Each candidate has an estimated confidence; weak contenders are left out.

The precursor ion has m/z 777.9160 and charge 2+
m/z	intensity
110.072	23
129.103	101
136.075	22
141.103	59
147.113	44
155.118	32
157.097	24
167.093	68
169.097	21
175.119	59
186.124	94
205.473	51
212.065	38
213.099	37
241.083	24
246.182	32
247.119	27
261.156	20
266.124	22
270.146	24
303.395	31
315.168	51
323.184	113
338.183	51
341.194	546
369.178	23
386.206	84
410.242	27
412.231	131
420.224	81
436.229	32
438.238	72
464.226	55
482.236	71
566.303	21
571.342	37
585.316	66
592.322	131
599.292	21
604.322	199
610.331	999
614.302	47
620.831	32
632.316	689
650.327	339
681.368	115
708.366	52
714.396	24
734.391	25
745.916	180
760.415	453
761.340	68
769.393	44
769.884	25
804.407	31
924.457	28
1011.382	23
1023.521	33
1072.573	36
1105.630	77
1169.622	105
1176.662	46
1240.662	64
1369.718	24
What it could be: {"(+57.02)-KEAPPM(+15.99)EKPEVVK": "uncertain, 40%"}
Observed mass: 1553.817 Da
Fragment ions: y1-H2O 129.10; y1 147.11; b1 186.12; y2 246.18; b2 315.17; b3-NH3 369.18; b3 386.21; y5 571.34; y10++ 585.32; y11++ 620.83; p-CH4SO++ 745.92; p-NH3++ 769.39; y9 1072.57; y10-CH4SO 1105.63; y10 1169.62; y11-CH4SO 1176.66; y11 1240.66; y12 1369.72

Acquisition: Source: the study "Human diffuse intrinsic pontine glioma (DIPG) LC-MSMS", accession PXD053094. The origin of the sample is Homo sapiens. Recorded for this sample: material: anti-Flag immunoprecipitate from whole-cell lysate; extract: Flag affinity pull-down, SDS-PAGE gel bands. Digestion of the proteins employed trypsin. Spectra from Q Exactive HF, fragmentation method HCD.